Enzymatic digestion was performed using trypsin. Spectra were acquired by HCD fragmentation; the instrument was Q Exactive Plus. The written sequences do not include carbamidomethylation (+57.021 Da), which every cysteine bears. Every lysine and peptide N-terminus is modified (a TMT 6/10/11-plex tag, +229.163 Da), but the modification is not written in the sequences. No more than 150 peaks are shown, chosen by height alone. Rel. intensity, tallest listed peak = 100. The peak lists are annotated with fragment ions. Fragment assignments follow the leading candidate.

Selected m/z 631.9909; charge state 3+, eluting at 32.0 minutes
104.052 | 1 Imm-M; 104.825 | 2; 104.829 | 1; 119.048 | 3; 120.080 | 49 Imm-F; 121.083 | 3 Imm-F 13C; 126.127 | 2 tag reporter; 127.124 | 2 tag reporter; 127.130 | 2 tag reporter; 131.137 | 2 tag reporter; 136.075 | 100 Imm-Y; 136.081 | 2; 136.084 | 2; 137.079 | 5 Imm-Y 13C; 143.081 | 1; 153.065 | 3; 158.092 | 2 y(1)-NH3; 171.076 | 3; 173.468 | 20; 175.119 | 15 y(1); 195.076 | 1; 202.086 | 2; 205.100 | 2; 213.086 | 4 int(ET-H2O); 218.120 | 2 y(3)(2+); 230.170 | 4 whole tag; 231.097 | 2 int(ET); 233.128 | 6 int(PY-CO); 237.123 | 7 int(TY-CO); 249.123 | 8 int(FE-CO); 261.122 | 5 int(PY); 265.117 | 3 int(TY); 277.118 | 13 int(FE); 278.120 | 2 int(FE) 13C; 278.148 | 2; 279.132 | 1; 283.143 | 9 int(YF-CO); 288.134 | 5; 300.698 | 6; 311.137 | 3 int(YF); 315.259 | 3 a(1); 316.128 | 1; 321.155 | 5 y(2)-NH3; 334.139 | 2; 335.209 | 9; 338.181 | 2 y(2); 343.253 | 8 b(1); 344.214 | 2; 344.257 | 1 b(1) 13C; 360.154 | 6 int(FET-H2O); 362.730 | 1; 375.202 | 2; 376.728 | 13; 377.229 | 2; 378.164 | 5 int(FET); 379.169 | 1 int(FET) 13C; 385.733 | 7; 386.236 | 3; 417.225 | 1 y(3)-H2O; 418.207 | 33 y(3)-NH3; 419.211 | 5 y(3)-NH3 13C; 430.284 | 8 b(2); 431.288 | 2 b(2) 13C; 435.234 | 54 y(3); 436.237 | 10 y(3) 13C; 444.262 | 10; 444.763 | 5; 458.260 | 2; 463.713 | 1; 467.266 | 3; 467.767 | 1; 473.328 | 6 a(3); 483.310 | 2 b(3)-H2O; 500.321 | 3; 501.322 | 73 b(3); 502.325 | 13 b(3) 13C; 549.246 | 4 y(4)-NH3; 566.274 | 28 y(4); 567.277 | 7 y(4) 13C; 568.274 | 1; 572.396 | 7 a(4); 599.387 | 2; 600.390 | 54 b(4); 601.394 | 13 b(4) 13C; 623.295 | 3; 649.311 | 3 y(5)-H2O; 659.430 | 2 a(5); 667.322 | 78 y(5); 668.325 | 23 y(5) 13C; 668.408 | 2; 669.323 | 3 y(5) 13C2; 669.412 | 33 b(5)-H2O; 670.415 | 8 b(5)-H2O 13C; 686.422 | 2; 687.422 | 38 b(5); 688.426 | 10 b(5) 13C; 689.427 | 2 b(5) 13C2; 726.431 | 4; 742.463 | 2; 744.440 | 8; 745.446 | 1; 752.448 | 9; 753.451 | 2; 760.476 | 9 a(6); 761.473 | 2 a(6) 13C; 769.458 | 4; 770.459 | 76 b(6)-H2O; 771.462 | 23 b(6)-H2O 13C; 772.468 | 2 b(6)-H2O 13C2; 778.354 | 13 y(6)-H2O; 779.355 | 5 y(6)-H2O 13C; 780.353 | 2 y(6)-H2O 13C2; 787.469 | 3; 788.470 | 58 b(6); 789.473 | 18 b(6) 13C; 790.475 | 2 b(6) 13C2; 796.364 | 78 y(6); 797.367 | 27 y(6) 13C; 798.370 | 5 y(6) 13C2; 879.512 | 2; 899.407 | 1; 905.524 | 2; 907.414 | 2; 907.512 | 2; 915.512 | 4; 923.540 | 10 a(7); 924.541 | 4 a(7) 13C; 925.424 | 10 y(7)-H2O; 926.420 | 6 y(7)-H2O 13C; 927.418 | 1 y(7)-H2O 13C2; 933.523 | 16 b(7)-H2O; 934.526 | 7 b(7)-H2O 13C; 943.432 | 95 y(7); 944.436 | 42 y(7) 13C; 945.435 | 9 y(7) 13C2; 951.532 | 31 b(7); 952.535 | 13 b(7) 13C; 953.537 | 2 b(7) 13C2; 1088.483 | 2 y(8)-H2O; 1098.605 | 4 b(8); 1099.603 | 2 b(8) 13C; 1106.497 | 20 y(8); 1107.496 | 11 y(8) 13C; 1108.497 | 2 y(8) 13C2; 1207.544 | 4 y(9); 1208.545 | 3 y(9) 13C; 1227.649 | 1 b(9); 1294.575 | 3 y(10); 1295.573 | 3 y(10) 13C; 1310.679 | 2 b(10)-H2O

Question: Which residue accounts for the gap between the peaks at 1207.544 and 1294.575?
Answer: A difference of 87.031 is observed; it matches serine (S), residue mass 87.032.

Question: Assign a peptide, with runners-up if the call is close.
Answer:
#1 ISAVSTYFETMPYR, probability 99%

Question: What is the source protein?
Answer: Serine hydroxymethyltransferase (CTHT_0016310, G0S282, Chaetomium thermophilum), residues 159 to 172.